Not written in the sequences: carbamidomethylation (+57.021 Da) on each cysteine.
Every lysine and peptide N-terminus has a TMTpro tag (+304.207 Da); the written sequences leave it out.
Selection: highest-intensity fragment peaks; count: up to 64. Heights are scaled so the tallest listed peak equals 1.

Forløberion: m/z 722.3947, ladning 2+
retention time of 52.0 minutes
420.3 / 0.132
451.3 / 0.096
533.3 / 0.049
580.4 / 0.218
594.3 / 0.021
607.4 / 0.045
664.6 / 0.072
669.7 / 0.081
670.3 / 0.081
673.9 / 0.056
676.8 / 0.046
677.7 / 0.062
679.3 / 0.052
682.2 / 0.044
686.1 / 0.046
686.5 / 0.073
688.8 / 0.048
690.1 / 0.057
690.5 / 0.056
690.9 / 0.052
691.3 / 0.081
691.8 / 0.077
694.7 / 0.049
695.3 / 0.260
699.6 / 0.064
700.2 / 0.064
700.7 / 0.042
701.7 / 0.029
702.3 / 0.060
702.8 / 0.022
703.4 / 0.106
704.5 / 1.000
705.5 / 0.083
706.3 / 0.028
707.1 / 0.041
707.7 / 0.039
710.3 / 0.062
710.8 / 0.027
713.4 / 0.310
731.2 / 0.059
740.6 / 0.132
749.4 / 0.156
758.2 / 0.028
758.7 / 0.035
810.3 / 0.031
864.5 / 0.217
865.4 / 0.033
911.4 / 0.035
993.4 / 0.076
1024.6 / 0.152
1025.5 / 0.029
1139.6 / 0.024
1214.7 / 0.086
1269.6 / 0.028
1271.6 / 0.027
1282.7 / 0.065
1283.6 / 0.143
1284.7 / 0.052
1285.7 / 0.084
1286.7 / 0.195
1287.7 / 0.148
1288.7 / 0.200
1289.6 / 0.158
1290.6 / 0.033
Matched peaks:
mz,ion
451.3,y1
580.4,y2
695.3,y3
810.3,y4
911.4,y5
1024.6,y6
420.3,b1
533.3,b2
749.4,b4
864.5,b5
993.4,b6
713.4,p-H2O^2
865.4,b5+i
1025.5,y6+i
Top hit: DLTDDEK
Reliability: very strong, 99%
Monoisotopic mass: 1442.7750 Da | Precursor mass error: -0.1 ppm | Intensity explained: 30% | Bond coverage: 6 of 6 | Order not shown by the fragments: none

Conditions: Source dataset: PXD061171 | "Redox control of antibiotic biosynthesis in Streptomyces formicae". This sample is of Streptomyces formicae origin. Sample conditions: material: whole-cell biomass; medium: SFM agar; time: 5 days growth. Cleavage enzyme: trypsin. Instrument: Orbitrap Eclipse (fragmentation by CID). MS2 resolution: low (0.5 m/z tolerance).